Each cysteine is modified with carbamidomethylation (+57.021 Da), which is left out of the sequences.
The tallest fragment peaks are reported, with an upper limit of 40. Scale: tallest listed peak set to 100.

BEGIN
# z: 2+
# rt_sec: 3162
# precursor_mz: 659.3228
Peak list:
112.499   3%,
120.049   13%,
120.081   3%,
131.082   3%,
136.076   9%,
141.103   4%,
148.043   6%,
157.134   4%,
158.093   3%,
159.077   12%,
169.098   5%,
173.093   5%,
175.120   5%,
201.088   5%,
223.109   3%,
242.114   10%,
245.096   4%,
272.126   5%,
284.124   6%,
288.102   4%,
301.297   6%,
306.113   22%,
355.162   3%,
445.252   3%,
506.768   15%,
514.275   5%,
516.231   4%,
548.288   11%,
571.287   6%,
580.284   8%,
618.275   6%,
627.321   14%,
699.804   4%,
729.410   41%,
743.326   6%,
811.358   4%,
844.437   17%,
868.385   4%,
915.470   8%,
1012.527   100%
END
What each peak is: 175.120: y(1) +R, 729.410: y(6), 844.437: y(7) +D, 915.470: y(8) +A, 1012.527: y(9) +P, 506.768: y(9)++, 580.284: y(10)++ +M[Oxidation], 159.077: b(2) +SA, 306.113: b(3) +M[Oxidation], 158.093: y(1)-NH3, 548.288: y(10)-CH4SO++, 242.114: b(3)-CH4SO, 288.102: b(3)-H2O, 131.082: a(2), 627.321: prec-CH4SO++, 141.103: int(PA-CO), 169.098: int(PA), 245.096: int(M[Oxidation]P), 284.124: int(PAD), 355.162: int(PADA)
Sequence: SAM[Oxidation]PADAPLCLR
Confidence in the match: almost certain, 99%
Other candidates: none in contention
PTMs: oxidation on M3
Molecular formula: C54H92N16O18S2
Error: +7.1 ppm
Residues whose order the peaks leave open: S1-A2, A7-L11

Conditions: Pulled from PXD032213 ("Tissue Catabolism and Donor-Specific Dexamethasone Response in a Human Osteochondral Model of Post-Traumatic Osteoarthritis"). Species of origin: Homo sapiens. Enzymatic digestion was performed using trypsin. Acquisition: HCD on Q Exactive HF-X.